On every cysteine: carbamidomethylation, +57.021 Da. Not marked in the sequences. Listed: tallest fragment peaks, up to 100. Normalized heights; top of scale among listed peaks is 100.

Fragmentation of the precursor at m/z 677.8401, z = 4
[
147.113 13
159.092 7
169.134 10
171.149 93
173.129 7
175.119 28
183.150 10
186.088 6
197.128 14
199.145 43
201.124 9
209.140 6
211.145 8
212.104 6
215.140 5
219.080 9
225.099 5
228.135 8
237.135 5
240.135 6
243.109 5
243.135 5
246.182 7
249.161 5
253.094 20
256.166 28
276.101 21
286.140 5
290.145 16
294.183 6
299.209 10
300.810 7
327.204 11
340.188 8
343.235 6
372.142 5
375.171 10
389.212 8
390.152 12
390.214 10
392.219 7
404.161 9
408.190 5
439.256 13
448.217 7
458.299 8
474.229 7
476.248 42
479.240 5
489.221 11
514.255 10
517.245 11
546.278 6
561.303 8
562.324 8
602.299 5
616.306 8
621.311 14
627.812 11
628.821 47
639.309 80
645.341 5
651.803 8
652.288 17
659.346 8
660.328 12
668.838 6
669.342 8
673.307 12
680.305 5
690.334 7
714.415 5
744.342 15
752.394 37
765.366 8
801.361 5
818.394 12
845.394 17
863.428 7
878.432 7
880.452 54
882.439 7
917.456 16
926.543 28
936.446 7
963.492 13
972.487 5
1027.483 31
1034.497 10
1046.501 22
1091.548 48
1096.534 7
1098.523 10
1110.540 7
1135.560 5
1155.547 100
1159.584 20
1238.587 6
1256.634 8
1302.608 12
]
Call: DHHVYLEGTLLKPNM(ox)VTAGHACTK (fairly confident, 95%)
Cleavages seen: 12 of 23 | Observed mass: 2707.331 Da | Peptide ends: one end was not made by the enzyme | Stretches of unproven order: D1-H2, E7-K12, N14-V16, G19-A21, C22-T23
Peak annotations: 752.394: b13++; 253.094: b2; 652.288: b5; 845.394: y8; 744.342: y7; 147.113: y1; 963.492: y18-H2O++; 390.152: b3; 673.307: y6; 1302.608: y12; 489.221: b4; 651.803: y12++; 765.366: b6; 1238.587: y12-CH4SO; 972.487: y18++; 372.142: b3-H2O; 225.099: a2; 408.190: y3

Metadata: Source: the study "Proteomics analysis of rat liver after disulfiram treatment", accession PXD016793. Taxonomy: Rattus norvegicus. Experimental condition: strain: Sprague-Dawley; material: liver; treatment: none (standard diet alone); dose: 0 mg/kg body weight; medium: standard diet; time: 12 weeks. Proteins were cut into peptides with trypsin. The instrument in this experiment was Q Exactive; ions were fragmented by HCD.